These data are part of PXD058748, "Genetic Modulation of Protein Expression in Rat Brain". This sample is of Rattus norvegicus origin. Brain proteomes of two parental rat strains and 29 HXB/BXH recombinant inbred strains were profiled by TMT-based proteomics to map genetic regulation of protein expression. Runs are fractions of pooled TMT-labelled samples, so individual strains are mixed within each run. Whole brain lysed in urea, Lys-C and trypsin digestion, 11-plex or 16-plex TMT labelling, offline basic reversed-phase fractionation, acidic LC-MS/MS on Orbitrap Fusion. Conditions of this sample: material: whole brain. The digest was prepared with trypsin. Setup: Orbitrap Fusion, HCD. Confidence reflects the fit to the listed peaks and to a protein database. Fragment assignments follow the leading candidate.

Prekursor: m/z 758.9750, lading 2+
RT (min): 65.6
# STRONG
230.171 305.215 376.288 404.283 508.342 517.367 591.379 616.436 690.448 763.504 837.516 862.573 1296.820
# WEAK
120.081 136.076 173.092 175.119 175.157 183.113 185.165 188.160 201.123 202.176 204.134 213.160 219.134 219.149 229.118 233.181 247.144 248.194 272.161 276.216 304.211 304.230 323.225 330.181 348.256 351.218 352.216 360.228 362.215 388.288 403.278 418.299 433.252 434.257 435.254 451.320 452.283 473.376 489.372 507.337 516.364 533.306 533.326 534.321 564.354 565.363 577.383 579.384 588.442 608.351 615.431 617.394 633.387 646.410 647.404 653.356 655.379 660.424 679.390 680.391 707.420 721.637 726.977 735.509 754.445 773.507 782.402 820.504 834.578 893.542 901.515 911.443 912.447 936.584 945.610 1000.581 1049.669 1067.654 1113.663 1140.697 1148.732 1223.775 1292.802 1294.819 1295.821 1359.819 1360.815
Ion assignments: {"451.32": "y1", "508.34": "y2", "655.38": "y3", "754.45": "y4", "901.52": "y5", "1000.58": "y6", "1113.66": "y7", "404.28": "b1", "517.37": "b2", "616.44": "b3", "763.50": "b4", "862.57": "b5", "591.38": "y3-CH4SO", "690.45": "y4-CH4SO", "837.52": "y5-CH4SO", "936.58": "y6-CH4SO", "1049.67": "y7-CH4SO", "945.61": "b6-CH4SO", "376.29": "a1", "489.37": "a2", "588.44": "a3", "735.51": "a4", "834.58": "a5", "726.98": "p-CH4SO++", "185.17": "int. LV-CO", "213.16": "int. LV", "219.15": "int. VF-CO", "247.14": "int. VF", "360.23": "int. LVF", "120.08": "Imm-F", "305.22": "intact tag"}
Shortlist:
#1 [TMTpro]-VLVFVM[Oxidation]GK[TMTpro] (confidence 99%)
Modified residues: a TMTpro tag on the N-terminus, oxidation on M6 and a TMTpro tag on K8 | Chemical formula: C59[13C]14H123N11[15N]4O16S | Monoisotopic mass: 1515.9344 Da | Error: +0.7 ppm | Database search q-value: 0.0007 | Protein: Profilin-2 (Pfn2, Q9EPC6) | Precursor neutral mass: 1515.935 Da